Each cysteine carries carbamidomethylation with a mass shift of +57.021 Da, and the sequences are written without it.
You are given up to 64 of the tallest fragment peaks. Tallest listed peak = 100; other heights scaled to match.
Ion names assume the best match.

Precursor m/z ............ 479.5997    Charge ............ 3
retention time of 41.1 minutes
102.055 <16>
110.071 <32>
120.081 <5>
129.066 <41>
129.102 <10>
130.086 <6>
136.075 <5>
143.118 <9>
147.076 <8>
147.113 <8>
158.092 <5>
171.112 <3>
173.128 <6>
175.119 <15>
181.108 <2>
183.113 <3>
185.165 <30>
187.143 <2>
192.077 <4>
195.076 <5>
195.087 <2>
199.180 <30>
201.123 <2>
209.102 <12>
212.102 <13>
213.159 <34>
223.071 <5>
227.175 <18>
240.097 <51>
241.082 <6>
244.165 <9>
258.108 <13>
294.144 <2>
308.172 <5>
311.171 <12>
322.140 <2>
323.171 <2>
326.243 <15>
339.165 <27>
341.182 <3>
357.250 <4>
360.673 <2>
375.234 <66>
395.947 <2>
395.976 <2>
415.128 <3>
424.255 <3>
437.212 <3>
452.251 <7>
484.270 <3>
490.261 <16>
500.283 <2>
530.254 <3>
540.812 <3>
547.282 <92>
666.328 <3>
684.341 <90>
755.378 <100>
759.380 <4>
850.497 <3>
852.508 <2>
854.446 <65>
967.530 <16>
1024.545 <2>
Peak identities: 102.055 -> a1, 110.071 -> imm(H), 143.118 -> int(VA-28), 158.092 -> y1-17, 171.112 -> int(VA), 173.128 -> int(SL-28), 175.119 -> y1, 181.108 -> int(AH-28), 183.113 -> int(SL-18), 185.165 -> int(VL-28), 195.087 -> int(HG), 199.180 -> int(LI-28), 201.123 -> int(SL), 209.102 -> int(AH), 213.159 -> int(VL), 227.175 -> int(LI), 240.097 -> b2-18, 241.082 -> b2-17, 258.108 -> b2, 308.172 -> int(VAH), 326.243 -> int(VLI), 339.165 -> b3-18, 375.234 -> y3, 452.251 -> b4-18, 484.270 -> y9^2+, 490.261 -> y4, 530.254 -> y5-17, 540.812 -> y10^2+, 547.282 -> y5, 666.328 -> y6-18, 684.341 -> y6, 755.378 -> y7, 854.446 -> y8, 967.530 -> y9
First choice: EQVLIVAHGN[Deamidated]SLR [0.99]
Modifications: deamidation on N10 | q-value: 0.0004 | From protein: 2,3-bisphosphoglycerate-dependent phosphoglycerate mutase (Smp_096760, G4VJD5) | Residues the ladder does not order: E1-Q2, S11-L12

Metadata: The sample under study is from Schistosoma mansoni. Sample conditions: material: esophageal fragment of adult worm; time: adult, 45 days after mouse infection. For digestion, trypsin was used. For these measurements the instrument was Q Exactive HF.